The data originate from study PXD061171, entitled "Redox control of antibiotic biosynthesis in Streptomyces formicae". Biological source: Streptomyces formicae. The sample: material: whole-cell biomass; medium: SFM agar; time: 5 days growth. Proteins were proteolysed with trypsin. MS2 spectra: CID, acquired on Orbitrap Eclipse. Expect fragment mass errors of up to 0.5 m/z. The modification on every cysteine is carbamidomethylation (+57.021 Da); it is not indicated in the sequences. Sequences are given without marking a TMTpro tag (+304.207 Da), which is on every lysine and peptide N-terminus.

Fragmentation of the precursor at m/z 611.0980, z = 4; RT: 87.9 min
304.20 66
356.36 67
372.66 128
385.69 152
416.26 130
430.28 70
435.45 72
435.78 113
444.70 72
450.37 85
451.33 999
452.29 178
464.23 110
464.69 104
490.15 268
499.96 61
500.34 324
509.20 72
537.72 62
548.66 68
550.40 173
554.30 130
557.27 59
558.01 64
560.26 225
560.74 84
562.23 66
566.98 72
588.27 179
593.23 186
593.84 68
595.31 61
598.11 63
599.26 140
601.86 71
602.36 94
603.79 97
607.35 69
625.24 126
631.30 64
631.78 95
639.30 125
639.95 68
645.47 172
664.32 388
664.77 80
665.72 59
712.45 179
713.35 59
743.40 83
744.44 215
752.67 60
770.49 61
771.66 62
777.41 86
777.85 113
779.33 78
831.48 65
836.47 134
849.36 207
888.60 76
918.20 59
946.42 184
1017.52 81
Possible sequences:
#1 LGLGVSGPQVSEGWYGVK [99%]
Modifications: only the fixed ones | Chemical formula: C100[13C]14H179N23[15N]4O31 | Theoretical neutral mass: 2440.3611 Da | Matched intensity: 37% | Residues whose order the peaks leave open: L1-L3, P8-Q9, V10-G13
Explained peaks: 304.20 (y3^2), 451.33 (y1), 452.29 (y1 iso1), 550.40 (y2), 588.27 (b3), 645.47 (b4), 664.77 (y9^2), 743.40 (b13^2), 744.44 (b5), 770.49 (y4), 777.41 (y11^2), 831.48 (b6), 836.47 (b14^2), 849.36 (y13^2), 888.60 (b7), 946.42 (b16^2)